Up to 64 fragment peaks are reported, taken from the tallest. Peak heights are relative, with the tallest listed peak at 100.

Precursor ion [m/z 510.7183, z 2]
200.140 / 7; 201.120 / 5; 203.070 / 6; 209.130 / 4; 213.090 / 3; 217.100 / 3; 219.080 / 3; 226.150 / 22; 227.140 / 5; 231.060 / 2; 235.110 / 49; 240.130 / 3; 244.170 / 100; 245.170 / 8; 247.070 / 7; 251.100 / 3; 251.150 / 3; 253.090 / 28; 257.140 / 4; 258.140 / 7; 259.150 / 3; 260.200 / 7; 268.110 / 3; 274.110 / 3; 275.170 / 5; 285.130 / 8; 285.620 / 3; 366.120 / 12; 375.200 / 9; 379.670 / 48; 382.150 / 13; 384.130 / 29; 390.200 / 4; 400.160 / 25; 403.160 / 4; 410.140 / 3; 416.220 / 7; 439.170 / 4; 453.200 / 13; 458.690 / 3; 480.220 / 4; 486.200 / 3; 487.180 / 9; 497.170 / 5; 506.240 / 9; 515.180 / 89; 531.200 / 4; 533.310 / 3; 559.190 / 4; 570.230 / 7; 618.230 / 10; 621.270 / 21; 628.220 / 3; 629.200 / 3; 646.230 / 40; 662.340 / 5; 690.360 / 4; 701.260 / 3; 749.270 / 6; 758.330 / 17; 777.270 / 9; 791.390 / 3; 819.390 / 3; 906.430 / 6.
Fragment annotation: 244.170 -> y2, 515.180 -> b4, 235.110 -> a2, 379.670 -> y6^2+, 646.230 -> b5, 384.130 -> internal HDM, 253.090 -> internal HD, 400.160 -> b3, 621.270 -> y5, 758.330 -> y6, 453.200 -> y7^2+, 382.150 -> b3-H2O, 618.230 -> a5, 777.270 -> b6, 506.240 -> y4, 375.200 -> y3, 749.270 -> a6, 497.170 -> b4-H2O, 227.140 -> y2-NH3, 531.200 -> internal FHDM, 628.220 -> b5-H2O
Peptide: DFHDMMPK (confident)
Modifications: none
Formula: C44H65N11O13S2
Theoretical neutral mass: 1019.4205 Da
Mass error: +1.5 ppm
Bonds covered: 6 of 7
Organism: Rattus norvegicus
Measured neutral mass: 1019.422 Da
Termini: one end was not made by the enzyme

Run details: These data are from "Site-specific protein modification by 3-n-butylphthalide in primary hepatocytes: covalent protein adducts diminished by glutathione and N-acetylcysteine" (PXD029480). The biological material was derived from Rattus norvegicus. Digestion: trypsin. For these measurements the instrument was Q Exactive HF-X.